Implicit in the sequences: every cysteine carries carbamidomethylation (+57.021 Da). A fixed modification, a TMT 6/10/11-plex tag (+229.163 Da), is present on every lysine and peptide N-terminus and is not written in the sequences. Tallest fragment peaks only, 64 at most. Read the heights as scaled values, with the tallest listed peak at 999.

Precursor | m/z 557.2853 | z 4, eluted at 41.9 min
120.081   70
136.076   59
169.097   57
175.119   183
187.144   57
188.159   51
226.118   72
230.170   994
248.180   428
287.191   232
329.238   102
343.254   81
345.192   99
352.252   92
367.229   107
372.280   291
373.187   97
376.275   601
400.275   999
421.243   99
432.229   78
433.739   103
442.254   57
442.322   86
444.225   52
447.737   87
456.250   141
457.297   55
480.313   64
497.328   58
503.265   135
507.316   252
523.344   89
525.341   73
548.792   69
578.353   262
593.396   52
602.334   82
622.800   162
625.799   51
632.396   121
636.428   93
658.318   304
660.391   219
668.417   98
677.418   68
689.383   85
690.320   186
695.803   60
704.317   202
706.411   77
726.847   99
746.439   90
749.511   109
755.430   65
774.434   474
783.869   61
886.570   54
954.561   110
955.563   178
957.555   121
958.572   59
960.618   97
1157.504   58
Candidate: GLPYNHANCEIQAMK + a sodium ion in place of a proton (+21.982 Da) (site open)
Probability: 90%
Close rivals: -
Measured neutral mass: 2225.112 Da
Annotated peaks: 376.275 -> y(1); 507.316 -> y(2); 578.353 -> y(3); 706.411 -> y(4); 622.800 -> y(8) 2+; 658.318 -> y(9) 2+; 726.847 -> y(10) 2+; 783.869 -> y(11) 2+; 287.191 -> b(1); 400.275 -> b(2); 497.328 -> b(3); 660.391 -> b(4); 774.434 -> b(5); 456.250 -> b(6) 2+; 548.792 -> b(8) 2+; 704.317 -> b(10) 2+; 689.383 -> y(4)-NH3; 345.192 -> y(4)-NH3 2+; 447.737 -> b(6)-NH3 2+; 695.803 -> b(10)-NH3 2+; 372.280 -> a(2); 632.396 -> a(4); 746.439 -> a(5); 444.225 -> internal-IQAM; 136.076 -> immonium Y; 230.170 -> intact tag

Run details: Organism(s): Haliotis discus hannai. Sample conditions: run type: fraction series; material: cerebral ganglion; time of day: 00:00 (group D) and 12:00 (group L) mixed in TMT set. Digestion of the proteins employed trypsin. Instrument: LTQ FT (fragmentation by HCD).